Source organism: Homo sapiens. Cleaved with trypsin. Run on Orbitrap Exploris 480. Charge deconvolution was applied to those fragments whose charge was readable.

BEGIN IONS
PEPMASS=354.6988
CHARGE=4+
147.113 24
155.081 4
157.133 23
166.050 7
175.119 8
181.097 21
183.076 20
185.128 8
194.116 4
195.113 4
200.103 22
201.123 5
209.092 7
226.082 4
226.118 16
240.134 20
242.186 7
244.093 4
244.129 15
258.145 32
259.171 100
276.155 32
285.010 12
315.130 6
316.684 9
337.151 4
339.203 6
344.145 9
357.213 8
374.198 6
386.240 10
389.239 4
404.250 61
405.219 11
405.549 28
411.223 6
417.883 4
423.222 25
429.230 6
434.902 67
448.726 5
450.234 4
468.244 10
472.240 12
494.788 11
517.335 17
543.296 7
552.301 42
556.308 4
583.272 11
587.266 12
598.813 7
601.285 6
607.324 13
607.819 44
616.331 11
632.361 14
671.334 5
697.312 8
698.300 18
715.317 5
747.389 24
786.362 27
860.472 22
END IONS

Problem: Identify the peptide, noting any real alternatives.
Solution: IAQDKLN(+0.98)DIKEK [0.99]

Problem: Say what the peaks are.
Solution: 147.113 (y_1+), 157.133 (a_2+), 185.128 (b_2+), 194.116 (y_3-NH3++), 200.103 (int AQ), 242.186 (int KL), 244.093 (int QD), 244.129 (int DK), 258.145 (y_2-H2O+), 259.171 (y_4++), 276.155 (y_2+), 315.130 (int AQD), 316.684 (y_5++), 344.145 (int LN(+0.98)D), 357.213 (int DKL), 374.198 (y_6++), 386.240 (y_3-H2O+), 404.250 (y_3+), 411.223 (y_10+++), 434.902 (y_11+++), 472.240 (int DKLN(+0.98)), 494.788 (y_8++), 517.335 (y_4+), 543.296 (y_9-H2O++), 552.301 (y_9++), 556.308 (b_5+), 607.324 (y_10-H2O++), 607.819 (y_10-NH3++), 616.331 (y_10++), 632.361 (y_5+), 747.389 (y_6+), 860.472 (y_7+)

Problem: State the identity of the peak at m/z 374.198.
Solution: m/z 374.198 = y_6++; the last 6 residues (NDIKEK), charge 2+.

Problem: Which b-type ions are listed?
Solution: b2 and b5.

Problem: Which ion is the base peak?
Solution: That's y_4++ at m/z 259.171, in other words the last 4 residues (IKEK), charge 2+.

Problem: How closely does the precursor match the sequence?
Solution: Against the calculated m/z of 354.6990, the error is -0.5 ppm.